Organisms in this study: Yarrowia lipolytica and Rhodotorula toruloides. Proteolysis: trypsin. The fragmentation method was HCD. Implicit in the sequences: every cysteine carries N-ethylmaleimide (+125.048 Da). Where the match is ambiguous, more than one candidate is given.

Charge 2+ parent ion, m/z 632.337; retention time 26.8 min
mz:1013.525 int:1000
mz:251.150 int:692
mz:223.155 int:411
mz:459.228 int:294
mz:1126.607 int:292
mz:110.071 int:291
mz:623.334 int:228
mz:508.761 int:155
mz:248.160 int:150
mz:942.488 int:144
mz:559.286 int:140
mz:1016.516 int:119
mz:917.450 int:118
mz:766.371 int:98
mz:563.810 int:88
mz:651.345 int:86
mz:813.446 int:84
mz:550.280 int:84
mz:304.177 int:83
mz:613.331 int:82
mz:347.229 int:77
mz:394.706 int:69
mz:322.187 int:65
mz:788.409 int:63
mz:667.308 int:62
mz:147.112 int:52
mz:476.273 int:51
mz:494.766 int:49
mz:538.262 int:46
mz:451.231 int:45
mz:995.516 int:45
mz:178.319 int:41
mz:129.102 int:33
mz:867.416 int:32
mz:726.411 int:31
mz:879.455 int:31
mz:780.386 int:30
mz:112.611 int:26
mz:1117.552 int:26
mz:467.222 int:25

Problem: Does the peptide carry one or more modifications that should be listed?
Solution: No, none to report.

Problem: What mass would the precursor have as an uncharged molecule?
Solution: M = (m/z − 1.00728) × 2 = 1262.659 Da.

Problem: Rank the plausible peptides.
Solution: {"HLAESLHEVTK": "high, 99%"}

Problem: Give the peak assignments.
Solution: imm. H at 110.071, y1-H2O+ at 129.102, y1+ at 147.112, a2+ at 223.155, y2+ at 248.160, b2+ at 251.150, b3-H2O+ at 304.177, b3+ at 322.187, y3+ at 347.229, b7++ at 394.706, b4+ at 451.231, b8++ at 459.228, int. ESLH at 467.222, y4+ at 476.273, b9++ at 508.761, b5+ at 538.262, b10-H2O++ at 550.280, b10++ at 559.286, y10++ at 563.810, y5+ at 613.331, parent-H2O++ at 623.334, b6+ at 651.345, y6+ at 726.411, b7+ at 788.409, y7+ at 813.446, b8+ at 917.450, y8+ at 942.488, y9-H2O+ at 995.516, y9+ at 1013.525, b9+ at 1016.516, y10+ at 1126.607

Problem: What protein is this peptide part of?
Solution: Aspartate aminotransferase (Rt10032_c05g2275, A0A511KD06, Rhodotorula toruloides), residues 412 to 422 (not unique: other genes encoding it, 2).

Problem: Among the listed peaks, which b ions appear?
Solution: b2, b3, b4, b5, b6, b7, b8, b9 and b10.